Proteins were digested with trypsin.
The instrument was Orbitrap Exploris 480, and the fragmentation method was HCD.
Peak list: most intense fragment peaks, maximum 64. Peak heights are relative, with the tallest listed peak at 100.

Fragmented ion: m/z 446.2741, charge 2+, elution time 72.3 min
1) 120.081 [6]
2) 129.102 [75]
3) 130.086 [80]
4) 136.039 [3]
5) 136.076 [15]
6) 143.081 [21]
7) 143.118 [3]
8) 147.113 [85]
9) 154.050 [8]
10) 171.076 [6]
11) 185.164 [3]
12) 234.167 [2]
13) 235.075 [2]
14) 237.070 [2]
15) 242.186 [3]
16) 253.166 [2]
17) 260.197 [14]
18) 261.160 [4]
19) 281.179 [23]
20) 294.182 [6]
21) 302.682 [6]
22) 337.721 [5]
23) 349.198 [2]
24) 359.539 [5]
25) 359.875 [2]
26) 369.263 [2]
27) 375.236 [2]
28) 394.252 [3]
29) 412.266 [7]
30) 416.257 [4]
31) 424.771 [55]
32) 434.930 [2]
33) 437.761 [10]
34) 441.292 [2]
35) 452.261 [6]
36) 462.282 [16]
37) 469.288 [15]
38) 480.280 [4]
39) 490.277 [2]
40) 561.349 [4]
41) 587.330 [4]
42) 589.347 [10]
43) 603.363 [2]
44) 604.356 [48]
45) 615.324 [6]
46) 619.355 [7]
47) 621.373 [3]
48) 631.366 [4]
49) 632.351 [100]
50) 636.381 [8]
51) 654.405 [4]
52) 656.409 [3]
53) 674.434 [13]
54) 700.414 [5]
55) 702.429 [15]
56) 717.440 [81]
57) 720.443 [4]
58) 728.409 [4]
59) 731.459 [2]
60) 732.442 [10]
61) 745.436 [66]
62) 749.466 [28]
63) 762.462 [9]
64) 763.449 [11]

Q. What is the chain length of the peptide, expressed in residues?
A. Number of residues: 7.

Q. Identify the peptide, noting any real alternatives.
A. (+43.01)-VLRGYLK
P(correct): 0.90

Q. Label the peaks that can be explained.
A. y1 +K = 147.11 | y2 +L = 260.20 | y4 +GY = 480.28 | y5 +R = 636.38 | y6 +L = 749.47 | y6++ = 375.24 | b1 +(+43.01)-V = 143.08 | b3 +LR = 412.27 | b4 +G = 469.29 | b5 +Y = 632.35 | b6 +L = 745.44 | y1-H2O = 129.10 | y1-NH3 = 130.09 | y2-H2O = 242.19 | y5-NH3 = 619.36 | y6-NH3 = 732.44 | b3-H2O = 394.25 | b4-NH3 = 452.26 | b5-NH3 = 615.32 | b6-NH3 = 728.41 | a4 = 441.29 | a5 = 604.36 | a6 = 717.44 | precursor-NH3++ = 437.76 | LRGY internal = 490.28 | immonium Y = 136.08

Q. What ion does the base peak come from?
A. The peak at m/z 632.351 is b5: the first 5 residues (VLRGY), charge 1+.

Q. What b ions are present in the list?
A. b1, b3, b4, b5 and b6.

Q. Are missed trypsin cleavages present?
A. The enzyme failed to cut after R3, giving a count of 1.

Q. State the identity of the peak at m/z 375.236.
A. That's y6++ at m/z 375.236, in other words the last 6 residues (LRGYLK), charge 2+.